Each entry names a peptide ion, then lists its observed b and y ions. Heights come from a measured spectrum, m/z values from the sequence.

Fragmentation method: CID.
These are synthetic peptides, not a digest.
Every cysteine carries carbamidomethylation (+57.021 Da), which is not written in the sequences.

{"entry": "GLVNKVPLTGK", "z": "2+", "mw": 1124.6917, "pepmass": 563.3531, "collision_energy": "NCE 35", "peak_list": [[515.3188, 1000, "y5"], [614.3872, 610, "y6"], [478.3004, 597, "y9++"], [611.3875, 504, "b6"], [856.5251, 405, "y8"], [428.7662, 310, "y8++"], [742.4822, 239, "y7"], [305.1819, 141, "y3"], [512.3191, 104, "b5"], [534.8424, 94, "y10++"], [955.5935, 93, "y9"], [821.5244, 86, "b8"], [922.5720, 85, "b9"], [270.1812, 77, "b3"], [204.1343, 66, "y2"], [384.2242, 55, "b4"], [979.5935, 37, "b10"], [171.1128, 34, "b2"], [418.2660, 30, "y4"], [411.2658, 23, "b8++"], [371.7447, 18, "y7++"], [461.7896, 16, "b9++"], [306.1974, 14, "b6++"], [708.4403, 14, "b7"], [490.3004, 9, "b10++"], [354.7238, 4, "b7++"], [258.1630, 1, "y5++"], [1068.6776, 1, "y10"]]}

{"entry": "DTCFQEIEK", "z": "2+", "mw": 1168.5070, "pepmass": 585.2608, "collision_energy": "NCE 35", "peak_list": [[477.2235, 1000, "y7++"], [793.4091, 705, "y6"], [527.7473, 522, "y8++"], [953.4397, 469, "y7"], [646.3406, 469, "y5"], [518.2820, 441, "y4"], [1023.4088, 272, "b8"], [524.1810, 206, "b4"], [894.3662, 199, "b7"], [276.1554, 165, "y2"], [389.2395, 160, "y3"], [377.1125, 144, "b3"], [217.0819, 124, "b2"], [781.2821, 119, "b6"], [652.2396, 118, "b5"], [397.2082, 51, "y6++"], [323.6740, 28, "y5++"]]}

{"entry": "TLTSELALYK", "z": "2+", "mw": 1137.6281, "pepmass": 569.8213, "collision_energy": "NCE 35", "peak_list": [[924.5037, 1000, "y8"], [215.1390, 184, "b2"], [823.4560, 180, "y7"], [607.3813, 81, "y5"], [494.2973, 81, "y4"], [462.7555, 69, "y8++"], [310.1761, 66, "y2"], [423.2602, 64, "y3"], [736.4240, 52, "y6"], [316.1867, 41, "b3"], [829.4666, 40, "b8"], [645.3454, 33, "b6"], [716.3825, 33, "b7"], [992.5299, 33, "b9"], [532.2613, 27, "b5"], [519.2975, 10, "y9++"], [403.2187, 7, "b4"], [1037.5878, 4, "y9"], [412.2316, 1, "y7++"], [304.1943, 1, "y5++"]]}

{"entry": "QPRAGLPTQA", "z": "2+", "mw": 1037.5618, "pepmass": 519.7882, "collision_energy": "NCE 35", "peak_list": [[416.2140, 1000, "y4"], [475.2643, 596, "b9++"], [623.3624, 208, "b6"], [218.1135, 112, "y2"], [813.4577, 66, "y8"], [411.2350, 55, "b8++"], [821.4628, 47, "b8"], [407.2325, 34, "y8++"], [319.1612, 26, "y3"], [586.3195, 23, "y6"], [226.1186, 22, "b2"], [360.7112, 16, "b7++"], [529.2980, 16, "y5"], [657.3566, 16, "y7"], [720.4152, 13, "b7"], [312.1848, 11, "b6++"], [382.2197, 10, "b3"], [949.5214, 3, "b9"], [910.5105, 1, "y9"]]}